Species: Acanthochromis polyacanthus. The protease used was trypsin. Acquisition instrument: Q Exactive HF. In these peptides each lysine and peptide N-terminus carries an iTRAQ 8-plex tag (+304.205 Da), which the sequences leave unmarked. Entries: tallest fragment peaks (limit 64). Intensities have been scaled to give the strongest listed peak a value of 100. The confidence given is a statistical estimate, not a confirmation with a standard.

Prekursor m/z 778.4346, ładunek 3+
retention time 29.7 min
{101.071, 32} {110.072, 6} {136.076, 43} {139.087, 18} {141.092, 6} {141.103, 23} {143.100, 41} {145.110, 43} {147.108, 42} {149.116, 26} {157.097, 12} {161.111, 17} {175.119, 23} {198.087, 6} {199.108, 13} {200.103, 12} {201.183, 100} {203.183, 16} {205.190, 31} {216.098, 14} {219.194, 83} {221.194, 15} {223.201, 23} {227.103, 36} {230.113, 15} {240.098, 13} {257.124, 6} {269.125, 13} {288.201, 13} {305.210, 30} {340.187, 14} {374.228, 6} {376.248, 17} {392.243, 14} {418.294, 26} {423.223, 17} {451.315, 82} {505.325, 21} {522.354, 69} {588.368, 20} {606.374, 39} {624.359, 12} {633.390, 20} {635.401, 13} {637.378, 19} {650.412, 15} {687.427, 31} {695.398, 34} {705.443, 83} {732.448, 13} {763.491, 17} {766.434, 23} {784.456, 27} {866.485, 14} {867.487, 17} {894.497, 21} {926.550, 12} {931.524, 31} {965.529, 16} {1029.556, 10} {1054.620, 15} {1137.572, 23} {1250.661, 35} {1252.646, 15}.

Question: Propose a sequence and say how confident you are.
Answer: ATFAAQANTVGAYIQAK (confidence 90%)

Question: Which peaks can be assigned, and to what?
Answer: 451.315 -> y1+, 522.354 -> y2+, 136.076 -> immonium Y, 695.398 -> b4+, 101.071 -> immonium Q, 305.210 -> cleaved tag, 784.456 -> y12++, 766.434 -> b5+, 894.497 -> b6+, 505.325 -> y2-NH3+, 633.390 -> y3-NH3+, 376.248 -> b1+, 763.491 -> y4+, 965.529 -> b7+, 650.412 -> y3+, 1054.620 -> y7+, 926.550 -> y5+, 624.359 -> b3+

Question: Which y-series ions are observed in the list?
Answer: y1, y2, y3, y4, y5, y7 and y12.

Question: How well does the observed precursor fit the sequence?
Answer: We calculate m/z 778.4406, so the error is -7.7 ppm.

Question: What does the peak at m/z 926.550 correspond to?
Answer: m/z 926.550 represents y5+, namely the last 5 residues (YIQAK), charge 1+.

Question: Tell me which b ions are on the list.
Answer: b1, b3, b4, b5, b6 and b7.